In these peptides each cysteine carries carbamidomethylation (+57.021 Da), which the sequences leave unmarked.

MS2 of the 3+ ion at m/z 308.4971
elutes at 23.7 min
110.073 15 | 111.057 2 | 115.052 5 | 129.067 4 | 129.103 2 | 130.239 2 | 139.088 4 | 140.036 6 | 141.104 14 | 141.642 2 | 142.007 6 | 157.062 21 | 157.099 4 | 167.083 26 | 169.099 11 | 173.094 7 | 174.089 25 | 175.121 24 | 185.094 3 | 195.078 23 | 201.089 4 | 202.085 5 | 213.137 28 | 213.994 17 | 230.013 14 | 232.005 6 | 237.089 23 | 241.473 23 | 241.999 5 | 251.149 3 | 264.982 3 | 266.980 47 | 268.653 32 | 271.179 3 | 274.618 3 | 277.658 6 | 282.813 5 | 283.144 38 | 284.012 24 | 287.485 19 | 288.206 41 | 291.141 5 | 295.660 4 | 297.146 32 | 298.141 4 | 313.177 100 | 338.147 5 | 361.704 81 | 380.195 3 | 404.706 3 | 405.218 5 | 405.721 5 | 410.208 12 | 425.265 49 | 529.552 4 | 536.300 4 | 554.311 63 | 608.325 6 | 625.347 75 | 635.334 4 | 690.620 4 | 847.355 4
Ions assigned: 110.073 = immonium H, 141.104 = internal-PA-CO, 157.099 = internal-SP-CO, 167.083 = internal-SP-H2O, 169.099 = internal-PA, 173.094 = internal-AE-CO, 174.089 = a2, 175.121 = y1, 185.094 = internal-SP, 201.089 = internal-AE, 202.085 = b2, 213.137 = y3++, 241.473 = y6+++, 268.653 = y4-H2O++, 271.179 = y2-NH3, 277.658 = y4++, 288.206 = y2, 298.141 = internal-PAE, 313.177 = y5++, 338.147 = internal-AEH, 361.704 = y6++, 380.195 = internal-EHL, 405.218 = y7++, 425.265 = y3, 536.300 = y4-H2O, 554.311 = y4, 608.325 = y5-NH3, 625.347 = y5
Top candidate: NSPAEHLR (confidence 0.99)
Monoisotopic mass: 922.4621 Da
Matched intensity: 65%
Stretches of unproven order: none

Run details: The sample originates from Homo sapiens. The data were collected using HCD fragmentation.